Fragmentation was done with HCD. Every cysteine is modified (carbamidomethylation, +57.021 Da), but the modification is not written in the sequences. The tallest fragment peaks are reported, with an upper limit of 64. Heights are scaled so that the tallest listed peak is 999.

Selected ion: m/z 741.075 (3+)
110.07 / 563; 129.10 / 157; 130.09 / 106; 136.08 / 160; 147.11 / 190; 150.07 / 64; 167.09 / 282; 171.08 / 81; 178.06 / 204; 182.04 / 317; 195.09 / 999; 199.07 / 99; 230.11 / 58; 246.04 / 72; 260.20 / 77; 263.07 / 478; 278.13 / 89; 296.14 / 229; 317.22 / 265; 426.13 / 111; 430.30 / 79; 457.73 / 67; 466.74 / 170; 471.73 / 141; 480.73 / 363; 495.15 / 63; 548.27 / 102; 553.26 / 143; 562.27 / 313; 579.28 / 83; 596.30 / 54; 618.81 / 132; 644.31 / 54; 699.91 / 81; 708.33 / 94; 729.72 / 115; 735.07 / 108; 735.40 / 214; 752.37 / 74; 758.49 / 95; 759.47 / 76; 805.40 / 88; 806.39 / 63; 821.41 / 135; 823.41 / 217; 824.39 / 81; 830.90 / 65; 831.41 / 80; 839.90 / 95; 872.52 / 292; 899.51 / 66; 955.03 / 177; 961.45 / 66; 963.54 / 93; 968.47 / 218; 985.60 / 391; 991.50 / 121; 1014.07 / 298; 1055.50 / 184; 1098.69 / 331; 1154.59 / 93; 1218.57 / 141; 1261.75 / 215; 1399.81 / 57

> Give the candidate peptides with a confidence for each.
GHTQTVQAHYILNGGTLLGLK
How sure: very high

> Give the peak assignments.
110.07 Imm-H; 129.10 y1-H2O; 130.09 y1-NH3; 136.08 Imm-Y; 147.11 y1; 167.09 a2; 195.09 b2; 230.11 int(TQ); 260.20 y2; 278.13 b3-H2O; 296.14 b3; 317.22 y3; 430.30 y4; 471.73 b9-H2O++; 480.73 b9++; 553.26 b10-H2O++; 562.27 b10++; 618.81 b11++; 699.91 y13++; 735.07 precursor-H2O+++; 735.40 precursor-NH3+++; 752.37 b7; 805.40 b8-H2O; 806.39 b8-NH3; 823.41 b8; 872.52 y9; 899.51 y17++; 955.03 y18-NH3++; 963.54 y18++; 985.60 y10; 1014.07 y19++; 1098.69 y11; 1261.75 y12

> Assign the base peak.
The peak at m/z 195.09 comes from b2, that is, the first 2 residues (GH), charge 1+.

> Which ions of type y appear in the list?
y1, y2, y3, y4, y9, y10, y11, y12, y13, y17, y18 and y19.